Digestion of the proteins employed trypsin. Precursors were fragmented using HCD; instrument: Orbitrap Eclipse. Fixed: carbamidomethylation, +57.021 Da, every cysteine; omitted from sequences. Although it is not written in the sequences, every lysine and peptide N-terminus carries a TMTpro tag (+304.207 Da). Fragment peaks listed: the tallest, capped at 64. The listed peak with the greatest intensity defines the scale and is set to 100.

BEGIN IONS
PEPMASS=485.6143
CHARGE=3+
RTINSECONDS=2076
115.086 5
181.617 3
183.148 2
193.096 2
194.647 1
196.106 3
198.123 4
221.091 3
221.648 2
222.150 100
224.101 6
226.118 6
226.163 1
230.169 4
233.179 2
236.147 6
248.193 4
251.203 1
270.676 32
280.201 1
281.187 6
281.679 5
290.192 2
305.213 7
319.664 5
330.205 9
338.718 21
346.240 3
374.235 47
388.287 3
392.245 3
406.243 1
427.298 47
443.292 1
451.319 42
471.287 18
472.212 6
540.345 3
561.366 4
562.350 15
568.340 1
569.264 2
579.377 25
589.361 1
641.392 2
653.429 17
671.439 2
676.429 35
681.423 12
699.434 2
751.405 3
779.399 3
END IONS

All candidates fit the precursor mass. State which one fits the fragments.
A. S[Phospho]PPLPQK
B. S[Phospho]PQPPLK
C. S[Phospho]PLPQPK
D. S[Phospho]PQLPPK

The peptide is S[Phospho]PPLPQK (A). Ion types: b and y; matched: 9 for A, 4 for B, 7 for C and 4 for D.

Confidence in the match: 99%
Assigned peaks:
y1 +K	451.32
y1++	226.16
y2 +Q	579.38
y2++	290.19
y3 +P	676.43
y3++	338.72
b1 +S[Phospho]	472.21
b2 +P	569.26
b4 +PL	779.40
y2-H2O	561.37
y2-NH3	562.35
y2-NH3++	281.68
y3-NH3++	330.21
b2-H3PO4	471.29
b3-H3PO4	568.34
b4-H3PO4	681.42
a4	751.41
whole tag	305.21